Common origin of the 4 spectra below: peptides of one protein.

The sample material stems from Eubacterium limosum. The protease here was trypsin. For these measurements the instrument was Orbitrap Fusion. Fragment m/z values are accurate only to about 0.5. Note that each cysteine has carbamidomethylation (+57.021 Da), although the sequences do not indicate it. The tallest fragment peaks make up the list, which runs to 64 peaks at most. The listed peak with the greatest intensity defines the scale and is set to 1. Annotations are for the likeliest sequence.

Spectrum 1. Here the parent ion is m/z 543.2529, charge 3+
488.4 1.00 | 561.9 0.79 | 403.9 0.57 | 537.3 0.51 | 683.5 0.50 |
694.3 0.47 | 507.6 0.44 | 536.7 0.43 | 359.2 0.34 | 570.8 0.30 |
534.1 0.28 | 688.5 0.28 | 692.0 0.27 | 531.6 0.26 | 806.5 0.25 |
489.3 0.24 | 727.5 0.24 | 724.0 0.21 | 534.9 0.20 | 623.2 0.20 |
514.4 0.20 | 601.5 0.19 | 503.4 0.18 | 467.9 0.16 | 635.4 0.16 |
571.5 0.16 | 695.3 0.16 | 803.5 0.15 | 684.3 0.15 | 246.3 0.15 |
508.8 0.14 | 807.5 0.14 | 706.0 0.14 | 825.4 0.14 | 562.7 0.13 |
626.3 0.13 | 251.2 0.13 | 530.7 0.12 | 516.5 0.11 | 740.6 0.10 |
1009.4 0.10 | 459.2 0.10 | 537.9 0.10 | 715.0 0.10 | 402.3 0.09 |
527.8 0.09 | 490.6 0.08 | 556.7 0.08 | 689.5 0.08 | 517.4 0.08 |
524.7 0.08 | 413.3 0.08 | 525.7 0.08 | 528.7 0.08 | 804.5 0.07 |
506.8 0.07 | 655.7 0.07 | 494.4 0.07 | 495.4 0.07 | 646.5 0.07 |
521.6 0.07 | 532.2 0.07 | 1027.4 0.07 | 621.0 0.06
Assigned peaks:
488.4 y4
561.9 b10-H2O^2+
537.3 p-H2O^3+
694.3 b6
359.2 y3
570.8 b10^2+
688.5 y6
692.0 b12^2+
489.3 y4 isotope
727.5 b13^2+
623.2 b5
514.4 b9^2+
601.5 y5
503.4 y9^2+
467.9 y8^2+
635.4 b11^2+
695.3 b6 isotope
803.5 y7
246.3 y2
825.4 b7
715.0 y12^2+
402.3 y7^2+
689.5 y6 isotope
413.3 b7^2+
804.5 y7 isotope
494.4 y9-H2O^2+
1027.4 b9
Best candidate: AQEYMAMDSLEIAR (0.99)

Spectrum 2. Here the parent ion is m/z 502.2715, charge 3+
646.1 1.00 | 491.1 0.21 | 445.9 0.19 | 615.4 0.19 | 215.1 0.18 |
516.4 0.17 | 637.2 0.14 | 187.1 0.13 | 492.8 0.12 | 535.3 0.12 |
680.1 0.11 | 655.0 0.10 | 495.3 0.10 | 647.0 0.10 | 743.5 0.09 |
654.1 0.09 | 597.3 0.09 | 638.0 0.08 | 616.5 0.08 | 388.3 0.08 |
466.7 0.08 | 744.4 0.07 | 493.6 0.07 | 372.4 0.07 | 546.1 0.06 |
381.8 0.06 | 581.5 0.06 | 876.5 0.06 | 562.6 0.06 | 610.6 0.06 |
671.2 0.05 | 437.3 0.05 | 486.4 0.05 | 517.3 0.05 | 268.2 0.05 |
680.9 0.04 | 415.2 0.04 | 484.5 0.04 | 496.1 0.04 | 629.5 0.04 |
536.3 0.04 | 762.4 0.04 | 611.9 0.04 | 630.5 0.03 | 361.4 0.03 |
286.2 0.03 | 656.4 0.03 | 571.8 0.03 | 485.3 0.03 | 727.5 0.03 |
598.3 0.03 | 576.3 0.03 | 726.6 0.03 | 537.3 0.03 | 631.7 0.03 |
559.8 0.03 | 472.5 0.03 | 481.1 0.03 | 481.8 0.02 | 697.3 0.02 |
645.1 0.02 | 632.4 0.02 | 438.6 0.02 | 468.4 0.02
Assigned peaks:
646.1 y11^2+
445.9 y7^2+
615.4 b6
215.1 b2
516.4 y4
187.1 a2
680.1 b12^2+
495.3 b9^2+
743.5 y6
616.5 b6 isotope
388.3 y3
372.4 y6^2+
546.1 y9^2+
876.5 b8
517.3 y4 isotope
415.2 b4
629.5 y5
762.4 b7
286.2 b3
Best candidate: DVAESIFNIQLQK (0.99)

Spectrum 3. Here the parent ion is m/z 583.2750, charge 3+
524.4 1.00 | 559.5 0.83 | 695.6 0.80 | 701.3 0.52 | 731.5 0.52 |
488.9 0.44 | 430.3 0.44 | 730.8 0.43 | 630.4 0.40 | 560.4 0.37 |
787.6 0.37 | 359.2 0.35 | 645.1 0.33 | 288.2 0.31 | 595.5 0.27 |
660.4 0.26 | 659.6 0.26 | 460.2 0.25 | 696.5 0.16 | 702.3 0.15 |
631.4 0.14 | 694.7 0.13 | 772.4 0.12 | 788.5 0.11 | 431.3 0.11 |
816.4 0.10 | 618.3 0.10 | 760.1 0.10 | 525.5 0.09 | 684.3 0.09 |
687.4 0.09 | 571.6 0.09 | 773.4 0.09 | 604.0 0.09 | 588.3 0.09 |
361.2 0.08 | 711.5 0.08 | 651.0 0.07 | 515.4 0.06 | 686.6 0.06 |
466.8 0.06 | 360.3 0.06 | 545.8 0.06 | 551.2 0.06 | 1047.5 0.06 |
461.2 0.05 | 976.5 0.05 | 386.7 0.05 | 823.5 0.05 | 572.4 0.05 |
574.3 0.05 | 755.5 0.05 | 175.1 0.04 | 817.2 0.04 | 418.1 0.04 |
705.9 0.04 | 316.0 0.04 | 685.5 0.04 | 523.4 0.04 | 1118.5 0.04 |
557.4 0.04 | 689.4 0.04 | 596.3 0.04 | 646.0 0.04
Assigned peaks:
524.4 y10^2+ or b9^2+
559.5 y5 or b10^2+
695.6 b13^2+
701.3 b6 or y7
488.9 y9^2+
430.3 y4
730.8 b14^2+
630.4 y6
787.6 b15^2+
359.2 y3
645.1 y12^2+
288.2 y2
595.5 b11^2+
659.6 b12^2+
460.2 b4
631.4 y6 isotope
694.7 y13^2+
772.4 b7
431.3 y4 isotope
816.4 y8
760.1 y14^2+
684.3 b6-NH3 or y7-NH3
588.3 b5
361.2 b3
466.8 b8^2+
360.3 y3 isotope
461.2 b4 isotope
976.5 y9
175.1 y1
817.2 y8 isotope
1118.5 b10
Best candidate: DNMVQIACDAAEAAIR (0.99)

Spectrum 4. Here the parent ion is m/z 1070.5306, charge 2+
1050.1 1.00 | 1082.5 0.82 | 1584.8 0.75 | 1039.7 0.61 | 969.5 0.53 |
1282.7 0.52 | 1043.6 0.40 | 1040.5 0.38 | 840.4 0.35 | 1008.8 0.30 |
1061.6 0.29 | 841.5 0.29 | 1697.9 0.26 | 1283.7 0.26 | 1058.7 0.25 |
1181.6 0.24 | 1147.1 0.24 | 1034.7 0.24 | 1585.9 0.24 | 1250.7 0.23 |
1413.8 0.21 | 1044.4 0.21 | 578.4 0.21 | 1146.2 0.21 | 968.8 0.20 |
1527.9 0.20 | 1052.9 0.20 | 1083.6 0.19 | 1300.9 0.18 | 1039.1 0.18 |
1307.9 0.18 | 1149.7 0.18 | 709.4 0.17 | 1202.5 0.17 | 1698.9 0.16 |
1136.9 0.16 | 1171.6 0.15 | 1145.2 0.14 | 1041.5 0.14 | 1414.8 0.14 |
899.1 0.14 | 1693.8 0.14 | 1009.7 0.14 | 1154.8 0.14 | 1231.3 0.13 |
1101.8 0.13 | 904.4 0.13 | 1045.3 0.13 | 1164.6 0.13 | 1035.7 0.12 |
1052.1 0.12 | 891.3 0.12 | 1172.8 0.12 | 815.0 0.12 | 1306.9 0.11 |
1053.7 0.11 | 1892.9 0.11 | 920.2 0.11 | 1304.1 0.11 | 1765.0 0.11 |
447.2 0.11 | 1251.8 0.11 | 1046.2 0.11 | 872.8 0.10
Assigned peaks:
1082.5 y9
1584.8 y14
969.5 y8
1282.7 y11
840.4 y7
1061.6 p-H2O^2+
1697.9 y15
1058.7 b10
1181.6 y10
1585.9 y14 isotope
1413.8 y12 or b13-H2O
578.4 y5
1527.9 y13
1083.6 y9 isotope
1300.9 b12
709.4 y6 or b7-H2O
1698.9 y15 isotope
1171.6 b11
899.1 y16^2+
1693.8 b15
1172.8 b11 isotope
1892.9 b17
1765.0 b16
447.2 y4
Best candidate: ITEVLGNMTVLEMMMAQTK (0.99)

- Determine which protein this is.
  Propanediol dehydratase (pduC, A0AAC9QSZ4).

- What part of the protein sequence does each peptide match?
  AQEYMAMDSLEIAR (76-89), ITEVLGNMTVLEMMMAQTK (113-131), DNMVQIACDAAEAAIR (149-164), DVAESIFNIQLQK (483-495).

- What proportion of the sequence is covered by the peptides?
  62 of 552 amino acid residues (11%).